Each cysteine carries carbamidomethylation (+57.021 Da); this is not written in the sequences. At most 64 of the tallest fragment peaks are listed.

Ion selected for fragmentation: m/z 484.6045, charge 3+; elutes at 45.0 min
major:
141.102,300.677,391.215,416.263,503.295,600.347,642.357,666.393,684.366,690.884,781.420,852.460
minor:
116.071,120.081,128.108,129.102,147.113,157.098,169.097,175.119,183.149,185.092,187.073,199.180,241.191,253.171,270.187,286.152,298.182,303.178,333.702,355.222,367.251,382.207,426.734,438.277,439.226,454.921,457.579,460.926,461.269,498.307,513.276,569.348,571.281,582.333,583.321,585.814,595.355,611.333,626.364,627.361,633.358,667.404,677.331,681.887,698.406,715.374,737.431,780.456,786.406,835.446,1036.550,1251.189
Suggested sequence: APLRLDADPSLQR - near certain, 99%
Modifications: none
Formula: C62H106N20O20
Precursor mass error: +1.7 ppm
From protein: Keratin, type II cytoskeletal 7 (KRT7, P08729)
Protein positions: 74-86
Ions assigned: a2 (141.102), int PS-CO (157.098), b2 (169.097), y1 (175.119), int PS (185.092), int DA (187.073), y2-NH3 (286.152), y5++ (300.677), y2 (303.178), b6++ (333.702), y3 (416.263), b8++ (426.734), y12+++ (460.926), int LRLD (498.307), y4 (503.295), y5-H2O (582.333), y5-NH3 (583.321), y10++ (585.814), int PLRLD (595.355), y5 (600.347), y11-H2O++ (633.358), y11++ (642.357), b6 (666.393), y12++ (690.884), y6 (715.374), b7 (737.431), y7 (786.406), b8 (852.460), b10 (1036.550)

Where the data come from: The sample derives from Homo sapiens. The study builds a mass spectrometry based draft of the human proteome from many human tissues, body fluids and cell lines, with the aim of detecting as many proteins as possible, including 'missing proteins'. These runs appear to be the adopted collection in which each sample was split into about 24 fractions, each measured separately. Fragmentation = HCD.